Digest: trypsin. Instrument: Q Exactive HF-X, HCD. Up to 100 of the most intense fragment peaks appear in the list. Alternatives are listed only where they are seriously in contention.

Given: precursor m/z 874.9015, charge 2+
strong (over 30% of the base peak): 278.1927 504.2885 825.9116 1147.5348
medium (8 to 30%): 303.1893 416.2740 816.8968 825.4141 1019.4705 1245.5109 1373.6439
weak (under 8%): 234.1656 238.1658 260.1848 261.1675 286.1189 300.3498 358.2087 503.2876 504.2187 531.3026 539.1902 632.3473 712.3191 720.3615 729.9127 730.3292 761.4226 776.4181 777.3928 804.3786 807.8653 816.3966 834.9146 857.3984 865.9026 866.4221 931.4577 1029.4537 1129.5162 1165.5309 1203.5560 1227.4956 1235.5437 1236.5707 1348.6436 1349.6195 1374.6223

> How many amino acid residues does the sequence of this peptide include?
Number of residues: 15.

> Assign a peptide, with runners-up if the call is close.
R(+6)AS(ph)ISEPSDTDPEPR(+6) (0.99)

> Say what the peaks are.
234.17 (b2) | 261.17 (y2-NH3) | 278.19 (y2) | 303.19 (b3-H3PO4) | 416.27 (b4-H3PO4) | 504.29 (y4) | 632.35 (b6-H3PO4) | 712.32 (b6-H2O) | 720.36 (y6) | 730.33 (b6) | 825.91 (precursor-H3PO4(2+)) | 865.90 (precursor-H2O(2+)) | 931.46 (b9-H3PO4) | 1019.47 (y9) | 1029.45 (b9) | 1147.53 (b11-H3PO4) | 1227.50 (b11-H2O) | 1235.54 (y11) | 1245.51 (b11) | 1348.64 (y12) | 1373.64 (b13-H3PO4)

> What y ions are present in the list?
y2, y4, y6, y9, y11 and y12.

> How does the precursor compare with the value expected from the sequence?
The calculated m/z is 874.8981, so the error is +3.9 ppm.